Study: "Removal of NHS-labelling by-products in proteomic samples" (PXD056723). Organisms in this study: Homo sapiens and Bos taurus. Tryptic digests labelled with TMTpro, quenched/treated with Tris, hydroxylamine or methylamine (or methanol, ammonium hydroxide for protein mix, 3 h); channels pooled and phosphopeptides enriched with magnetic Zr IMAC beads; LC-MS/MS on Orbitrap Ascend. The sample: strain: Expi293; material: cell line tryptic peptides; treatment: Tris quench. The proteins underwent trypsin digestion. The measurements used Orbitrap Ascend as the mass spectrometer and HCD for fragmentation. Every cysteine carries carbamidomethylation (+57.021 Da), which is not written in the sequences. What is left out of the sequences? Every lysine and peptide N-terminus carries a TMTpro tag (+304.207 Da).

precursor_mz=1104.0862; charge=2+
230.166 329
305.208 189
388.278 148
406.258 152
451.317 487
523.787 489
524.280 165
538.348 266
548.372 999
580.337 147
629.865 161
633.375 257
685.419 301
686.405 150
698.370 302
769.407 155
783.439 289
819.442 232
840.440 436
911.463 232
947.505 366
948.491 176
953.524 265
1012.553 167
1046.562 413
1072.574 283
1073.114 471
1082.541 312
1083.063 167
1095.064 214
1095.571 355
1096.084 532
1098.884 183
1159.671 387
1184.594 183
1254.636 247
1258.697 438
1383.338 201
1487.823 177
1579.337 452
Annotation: 451.317: y1 +K, 538.348: y2 +S, 783.439: y4 +NM, 406.258: b1 +T, 698.370: b3 +YE, 769.407: b4 +A, 840.440: b5 +A, 953.524: b6 +L, 1095.571: precursor-NH3²⁺
Rank 1: TYEAALETIQNMSK
Assignment confidence: 99%
Modifications: only the fixed ones | Formula: C84[13C]14H161N19[15N]4O31S | Theoretical neutral mass: 2206.1801 Da | Precursor error: -10.1 ppm | Share of listed intensity explained: 23% | Bond coverage: 8 of 13 | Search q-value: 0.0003 | Measured neutral mass: 2206.158 Da | Stretches of unproven order: Y2-E3, E7-Q10, N11-M12